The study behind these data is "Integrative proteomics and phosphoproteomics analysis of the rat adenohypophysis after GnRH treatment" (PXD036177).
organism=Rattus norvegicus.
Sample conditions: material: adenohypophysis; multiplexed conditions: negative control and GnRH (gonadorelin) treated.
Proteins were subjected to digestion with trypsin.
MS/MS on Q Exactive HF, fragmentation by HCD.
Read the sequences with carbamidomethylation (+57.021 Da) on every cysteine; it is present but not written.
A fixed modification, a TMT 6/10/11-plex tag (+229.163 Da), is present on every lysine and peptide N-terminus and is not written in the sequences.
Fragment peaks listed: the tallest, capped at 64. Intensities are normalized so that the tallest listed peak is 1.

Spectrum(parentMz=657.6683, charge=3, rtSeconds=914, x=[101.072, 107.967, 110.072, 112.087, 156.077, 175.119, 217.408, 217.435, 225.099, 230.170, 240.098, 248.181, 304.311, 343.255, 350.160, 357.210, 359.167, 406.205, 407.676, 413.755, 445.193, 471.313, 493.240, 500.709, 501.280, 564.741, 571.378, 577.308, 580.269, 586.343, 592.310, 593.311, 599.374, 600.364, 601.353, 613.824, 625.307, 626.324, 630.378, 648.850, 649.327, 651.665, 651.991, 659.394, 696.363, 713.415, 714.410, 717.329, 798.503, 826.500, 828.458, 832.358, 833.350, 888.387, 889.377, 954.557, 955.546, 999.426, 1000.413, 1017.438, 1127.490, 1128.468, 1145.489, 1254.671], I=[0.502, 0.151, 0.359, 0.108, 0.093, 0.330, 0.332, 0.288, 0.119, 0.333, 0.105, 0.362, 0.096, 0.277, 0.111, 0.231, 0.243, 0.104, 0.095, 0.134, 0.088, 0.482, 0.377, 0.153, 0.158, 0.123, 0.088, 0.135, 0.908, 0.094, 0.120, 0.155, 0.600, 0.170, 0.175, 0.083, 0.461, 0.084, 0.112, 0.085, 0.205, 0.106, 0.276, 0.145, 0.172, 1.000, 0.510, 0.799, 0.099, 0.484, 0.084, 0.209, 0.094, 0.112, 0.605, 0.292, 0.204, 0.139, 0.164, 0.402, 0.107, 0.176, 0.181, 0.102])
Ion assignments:
  175.119 y1
  406.205 y4
  493.240 y5
  580.269 y6
  717.329 y7
  359.167 y7++
  832.358 y8
  889.377 y9
  445.193 y9++
  1017.438 y10
  1145.489 y11
  343.255 b1
  471.313 b2
  599.374 b3
  713.415 b4
  826.500 b5
  954.557 b6
  1254.671 b9
  696.363 b10++
  350.160 y7-H2O++
  407.676 y8-H2O++
  999.426 y10-H2O
  1000.413 y10-NH3
  500.709 y10-NH3++
  1127.490 y11-H2O
  1128.468 y11-NH3
  564.741 y11-NH3++
  571.378 a3
  798.503 a5
  651.665 prec-H2O+++
  651.991 prec-NH3+++
  225.099 internal-HS
  101.072 Imm-Q
  110.072 Imm-H
  112.087 Imm-R-NH3
  230.170 intact tag
Sequences that fit:
1. LQQNLQQGN[Deamidated]HSSGSSR [very strong]
Calculated mass: 1969.9769 Da
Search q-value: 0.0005
Protein: Myb-binding protein 1A (Mybbp1a, O35821)
Position in protein: 1118-1133
Organism: Rattus norvegicus
Precursor neutral mass: 1969.983 Da